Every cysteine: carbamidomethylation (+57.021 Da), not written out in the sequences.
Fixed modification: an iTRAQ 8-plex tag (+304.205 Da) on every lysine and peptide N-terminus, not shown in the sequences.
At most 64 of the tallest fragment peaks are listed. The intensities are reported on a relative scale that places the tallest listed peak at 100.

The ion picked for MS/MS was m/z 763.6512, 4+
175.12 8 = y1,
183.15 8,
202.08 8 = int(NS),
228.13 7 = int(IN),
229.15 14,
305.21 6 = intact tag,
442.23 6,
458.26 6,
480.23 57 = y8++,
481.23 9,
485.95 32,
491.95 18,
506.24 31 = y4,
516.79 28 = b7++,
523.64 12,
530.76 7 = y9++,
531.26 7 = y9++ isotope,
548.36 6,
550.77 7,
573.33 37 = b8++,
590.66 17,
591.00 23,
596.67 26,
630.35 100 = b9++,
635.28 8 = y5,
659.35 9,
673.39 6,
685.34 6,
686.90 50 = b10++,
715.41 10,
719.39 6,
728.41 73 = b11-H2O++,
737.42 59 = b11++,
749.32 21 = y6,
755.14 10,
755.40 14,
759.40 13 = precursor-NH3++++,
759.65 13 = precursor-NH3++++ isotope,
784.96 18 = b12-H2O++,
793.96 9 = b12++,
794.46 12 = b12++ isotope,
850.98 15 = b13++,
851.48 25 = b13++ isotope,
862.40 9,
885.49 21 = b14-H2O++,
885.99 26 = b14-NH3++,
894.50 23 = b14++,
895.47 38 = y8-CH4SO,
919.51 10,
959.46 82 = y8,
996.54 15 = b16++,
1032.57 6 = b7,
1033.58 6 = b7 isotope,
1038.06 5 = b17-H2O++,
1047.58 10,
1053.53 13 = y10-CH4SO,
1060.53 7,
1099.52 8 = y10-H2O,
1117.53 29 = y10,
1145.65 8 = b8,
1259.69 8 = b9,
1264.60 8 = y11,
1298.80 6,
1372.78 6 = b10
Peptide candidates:
  VRADTNAINITLNSFGTPLNEPSM[Oxidation]R (99%)
Chemical formula: C123[13C]7H215N38[15N]O43S
Calculated mass: 3050.5762 Da
Mass error: -0.2 ppm
Share of listed intensity explained: 76%
Bonds covered: 15 of 24
Observed mass: 3050.576 Da

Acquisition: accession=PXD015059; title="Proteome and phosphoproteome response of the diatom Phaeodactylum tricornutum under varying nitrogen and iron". The origin of the sample is Phaeodactylum tricornutum. Sample details: material: cells. The protease used was trypsin. The instrument was LTQ Orbitrap Velos.